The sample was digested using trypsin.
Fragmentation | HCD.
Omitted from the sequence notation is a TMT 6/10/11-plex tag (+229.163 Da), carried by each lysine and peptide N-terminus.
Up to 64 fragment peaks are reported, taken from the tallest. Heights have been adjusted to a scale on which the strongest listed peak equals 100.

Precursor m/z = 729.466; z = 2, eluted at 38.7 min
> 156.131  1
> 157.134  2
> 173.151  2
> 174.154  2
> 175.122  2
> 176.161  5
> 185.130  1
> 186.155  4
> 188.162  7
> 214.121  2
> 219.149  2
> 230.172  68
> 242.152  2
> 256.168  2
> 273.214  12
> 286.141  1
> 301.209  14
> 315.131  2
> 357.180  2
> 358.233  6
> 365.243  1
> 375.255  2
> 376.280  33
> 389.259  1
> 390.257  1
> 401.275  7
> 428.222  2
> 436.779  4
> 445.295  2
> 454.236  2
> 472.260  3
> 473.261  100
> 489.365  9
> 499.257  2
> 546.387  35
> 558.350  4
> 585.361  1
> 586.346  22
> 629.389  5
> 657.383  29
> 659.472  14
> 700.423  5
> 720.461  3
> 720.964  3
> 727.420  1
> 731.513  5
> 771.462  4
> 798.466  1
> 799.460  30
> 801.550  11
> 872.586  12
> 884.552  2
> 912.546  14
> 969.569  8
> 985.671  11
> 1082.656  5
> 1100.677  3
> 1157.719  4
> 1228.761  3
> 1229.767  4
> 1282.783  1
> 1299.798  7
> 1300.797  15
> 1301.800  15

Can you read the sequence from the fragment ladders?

The 2+ precursor at m/z 729.466 corresponds to a neutral mass of 1456.917 Da.

The y ladder begins at 19.018 (water plus a proton) and is read from the C-terminus:
y1 376.280: +357.262 = K(+229.16)
y2 489.365: +113.085 = L/I
y3 546.387: +57.022 = G
y4 659.472: +113.085 = L/I
y6 801.550: +142.078 = perhaps A + A
y7 872.586: +71.036 = A
y8 985.671: +113.085 = L/I
y10 1157.719: +172.048 = a mass that would fit D + G
Delta mass, final y ion to intact peptide (MH+): 300.21 = A with the terminal +229.16

The b-ion series, read from the N-terminus, with a start of 1.007 (one proton):
b1 301.209: +300.202 = A with the terminal +229.16
b2 358.233: +57.024 = G
b3 473.261: +115.028 = D
b4 586.346: +113.085 = L/I
b5 657.383: +71.037 = A
b7 799.460: +142.077 = perhaps A + A
b8 912.546: +113.086 = L/I
b9 969.569: +57.023 = G
b10 1082.656: +113.087 = L/I
From the last b ion to the whole peptide (MH+ - H2O): 357.26 = K(+229.16)

That gives AGDLA<142.077>LGLK; these steps do not settle the rest. Each L may be isoleucine.

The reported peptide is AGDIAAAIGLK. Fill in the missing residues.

Gap 142.077 -> AA (142.074)
Calculated mass 1456.902 Da; observed 1456.917 Da.

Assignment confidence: 0.99
Assigned peaks:
mz,ion
376.28,y1+
489.37,y2+
546.39,y3+
659.47,y4+
801.55,y6+
401.28,y6++
872.59,y7+
985.67,y8+
1157.72,y10+
301.21,b1+
358.23,b2+
473.26,b3+
586.35,b4+
657.38,b5+
799.46,b7+
912.55,b8+
969.57,b9+
1082.66,b10+
273.21,a1+
558.35,a4+
629.39,a5+
771.46,a7+
884.55,a8+
720.46,precursor-H2O++
157.13,internal-IA-CO
185.13,internal-IA
214.12,internal-AAA
242.15,internal-AIG
256.17,internal-IAA
286.14,internal-GDI
357.18,internal-GDIA
230.17,cleaved tag
720.96,precursor-H2O++ M+1